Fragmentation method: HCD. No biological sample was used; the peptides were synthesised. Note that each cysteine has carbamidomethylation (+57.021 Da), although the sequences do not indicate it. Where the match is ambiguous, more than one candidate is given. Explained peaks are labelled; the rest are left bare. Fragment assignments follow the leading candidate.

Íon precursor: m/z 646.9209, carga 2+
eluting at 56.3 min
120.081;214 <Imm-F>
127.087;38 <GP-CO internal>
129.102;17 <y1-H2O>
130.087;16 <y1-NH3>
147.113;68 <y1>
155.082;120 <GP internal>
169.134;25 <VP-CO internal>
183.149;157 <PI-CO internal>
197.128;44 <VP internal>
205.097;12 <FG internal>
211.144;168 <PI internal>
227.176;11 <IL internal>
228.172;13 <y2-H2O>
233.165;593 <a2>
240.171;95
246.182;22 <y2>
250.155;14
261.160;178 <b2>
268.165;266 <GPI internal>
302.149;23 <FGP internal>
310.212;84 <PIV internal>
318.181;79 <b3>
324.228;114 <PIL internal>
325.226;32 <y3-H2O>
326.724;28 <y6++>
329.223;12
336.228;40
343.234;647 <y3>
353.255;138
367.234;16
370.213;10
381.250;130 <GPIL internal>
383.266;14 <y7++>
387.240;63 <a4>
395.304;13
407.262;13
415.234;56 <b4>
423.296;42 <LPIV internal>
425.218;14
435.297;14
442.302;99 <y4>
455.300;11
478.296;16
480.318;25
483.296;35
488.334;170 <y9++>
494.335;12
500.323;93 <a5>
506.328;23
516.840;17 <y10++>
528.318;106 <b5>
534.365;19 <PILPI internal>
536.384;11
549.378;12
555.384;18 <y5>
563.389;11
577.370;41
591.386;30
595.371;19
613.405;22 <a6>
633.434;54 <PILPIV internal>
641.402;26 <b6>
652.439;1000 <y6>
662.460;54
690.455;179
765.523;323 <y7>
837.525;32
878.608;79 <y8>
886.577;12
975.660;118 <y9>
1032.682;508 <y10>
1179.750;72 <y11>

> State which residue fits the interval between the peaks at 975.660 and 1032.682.
The step is 57.022; glycine (G) has residue mass 57.021 and matches it.

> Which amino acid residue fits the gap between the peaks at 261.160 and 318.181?
Here the gap is 57.021, a match for glycine (G) with its residue mass of 57.021.

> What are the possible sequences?
IFGPILPIVPVK
Posterior probability: 0.99
Runners-up: none close

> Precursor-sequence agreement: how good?
A theoretical m/z of 646.9207 puts the error at +0.4 ppm.

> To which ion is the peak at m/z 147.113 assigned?
Peak at m/z 147.113, assigned y1: the last residue (K), charge 1+.

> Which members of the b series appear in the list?
b2, b3, b4, b5 and b6.